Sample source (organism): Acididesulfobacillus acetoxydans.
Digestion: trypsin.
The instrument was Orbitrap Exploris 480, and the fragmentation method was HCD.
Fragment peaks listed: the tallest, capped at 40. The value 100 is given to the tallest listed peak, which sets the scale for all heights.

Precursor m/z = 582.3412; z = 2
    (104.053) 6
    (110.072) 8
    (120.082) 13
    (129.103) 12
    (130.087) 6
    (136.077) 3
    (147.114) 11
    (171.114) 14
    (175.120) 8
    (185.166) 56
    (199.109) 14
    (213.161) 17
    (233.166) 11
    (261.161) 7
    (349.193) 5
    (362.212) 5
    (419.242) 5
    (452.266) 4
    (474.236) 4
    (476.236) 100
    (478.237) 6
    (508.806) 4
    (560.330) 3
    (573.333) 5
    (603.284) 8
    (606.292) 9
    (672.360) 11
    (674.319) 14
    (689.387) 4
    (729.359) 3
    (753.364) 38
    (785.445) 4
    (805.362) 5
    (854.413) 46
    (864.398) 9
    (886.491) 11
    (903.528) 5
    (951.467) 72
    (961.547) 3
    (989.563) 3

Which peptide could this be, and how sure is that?
* FLTIGGRPFR (confident, 99%)

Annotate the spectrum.
imm. F 120.08
y(1) 175.12
a(2) 233.17
b(2) 261.16
b(3) 362.21
y(3) 419.24
y(8)^2+ 452.27
y(9)^2+ 508.81
prec-18^2+ 573.33
y(6)-17 672.36
y(6) 689.39
y(7)-17 785.45
y(8)-17 886.49
y(8) 903.53
b(9) 989.56
Likely co-fragmented peptide: IVPTFQEAMK (2+), giving y(1) 147.11, b(2) 213.16, y(3) 349.19, y(4) 478.24, y(5) 606.29, y(6) 753.36, y(7) 854.41, y(8) 951.47